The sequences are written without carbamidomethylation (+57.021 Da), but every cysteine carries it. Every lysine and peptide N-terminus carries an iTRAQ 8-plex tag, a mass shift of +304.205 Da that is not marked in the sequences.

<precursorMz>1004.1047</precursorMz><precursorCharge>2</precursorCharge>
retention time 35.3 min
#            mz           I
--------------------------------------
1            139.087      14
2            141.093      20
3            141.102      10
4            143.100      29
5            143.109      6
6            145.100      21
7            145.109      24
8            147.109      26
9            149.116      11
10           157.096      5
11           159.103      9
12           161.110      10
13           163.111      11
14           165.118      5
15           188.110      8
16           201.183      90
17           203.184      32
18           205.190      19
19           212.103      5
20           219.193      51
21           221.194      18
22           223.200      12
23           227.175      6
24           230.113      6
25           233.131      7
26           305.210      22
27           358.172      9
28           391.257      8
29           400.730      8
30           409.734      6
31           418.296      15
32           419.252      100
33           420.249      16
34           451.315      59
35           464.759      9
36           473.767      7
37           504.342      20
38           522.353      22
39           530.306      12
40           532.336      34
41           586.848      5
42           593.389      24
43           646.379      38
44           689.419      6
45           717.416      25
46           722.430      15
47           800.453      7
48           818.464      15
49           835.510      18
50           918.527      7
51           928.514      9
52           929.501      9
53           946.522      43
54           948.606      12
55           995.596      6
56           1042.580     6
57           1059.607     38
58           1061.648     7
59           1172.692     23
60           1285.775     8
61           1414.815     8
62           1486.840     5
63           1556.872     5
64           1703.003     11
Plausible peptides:
1. NINATQIILEAAK, probability 0.99
PTMs: only the fixed ones
Elemental formula: C75[13C]14H155N23[15N]2O26
Calculated mass: 2006.1985 Da
Bonds covered: 12 of 12
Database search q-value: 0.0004
From protein: NAD-dependent epimerase/dehydratase (MAE_45340, B0JTQ3)
Position in protein: 102-114
Taxon: Microcystis aeruginosa
Residues the ladder does not order: none
Assigned peaks: {"b1": 419.252, "y1": 451.315, "b6": 946.522, "b3": 646.379, "b7": 1059.607, "b2": 532.336, "b4": 717.416, "y3": 593.389, "b8": 1172.692, "y2": 522.353, "tag ion": 305.210, "a2": 504.342, "y5": 835.510, "b5": 818.464, "y4": 722.430, "y6": 948.606, "b6-H2O": 928.514, "b6-NH3": 929.501, "b9": 1285.775, "b10": 1414.815, "a1": 391.257, "b5-H2O": 800.453, "a6": 918.527, "b7-NH3": 1042.580, "a4": 689.419, "II internal": 227.175, "prec-NH3^2": 995.596, "TQ internal": 230.113, "TQ-H2O internal": 212.103, "b12": 1556.872}

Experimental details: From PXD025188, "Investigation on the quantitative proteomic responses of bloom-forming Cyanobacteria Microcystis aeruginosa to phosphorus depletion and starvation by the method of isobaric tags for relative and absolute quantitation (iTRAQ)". The sample was sourced from Microcystis aeruginosa. Protease: trypsin. Note that the data were acquired on Q Exactive HF with HCD fragmentation.